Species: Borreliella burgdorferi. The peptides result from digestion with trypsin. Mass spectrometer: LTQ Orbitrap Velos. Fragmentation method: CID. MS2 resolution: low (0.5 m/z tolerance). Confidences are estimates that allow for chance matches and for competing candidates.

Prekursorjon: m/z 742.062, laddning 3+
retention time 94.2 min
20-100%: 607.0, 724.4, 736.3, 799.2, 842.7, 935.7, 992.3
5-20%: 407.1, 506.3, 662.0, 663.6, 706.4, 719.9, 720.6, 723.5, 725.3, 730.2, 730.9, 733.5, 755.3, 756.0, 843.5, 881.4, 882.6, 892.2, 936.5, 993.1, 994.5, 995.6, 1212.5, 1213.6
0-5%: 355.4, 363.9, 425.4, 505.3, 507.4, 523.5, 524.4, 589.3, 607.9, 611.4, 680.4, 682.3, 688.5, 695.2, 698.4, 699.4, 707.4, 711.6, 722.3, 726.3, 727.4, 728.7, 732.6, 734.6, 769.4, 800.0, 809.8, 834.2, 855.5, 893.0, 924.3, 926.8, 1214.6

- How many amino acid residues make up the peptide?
  The peptide has 20 residues.

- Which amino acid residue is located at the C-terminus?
  Arginine, R.

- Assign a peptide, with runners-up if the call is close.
  QLISVSSALIPFLEHNDANR (99%)

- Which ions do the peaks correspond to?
  y5 589.3 | y7 855.5 | y10 1212.5 | y10^2+ 607.0 | y11^2+ 663.6 | y12^2+ 719.9 | y13^2+ 755.3 | y14^2+ 799.2 | y15^2+ 842.7 | y16^2+ 892.2 | y17^2+ 935.7 | y18^2+ 992.3 | b3 355.4 | b5-17 524.4 | b6-17 611.4 | b7-17 698.4 | b8-17 769.4 | b9-18 881.4 | b10-18 994.5 | p-18^3+ 736.3 | b7-17 iso1 699.4 | b9-18 iso1 882.6 | y10 iso1 1213.6

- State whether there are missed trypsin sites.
  No missed sites.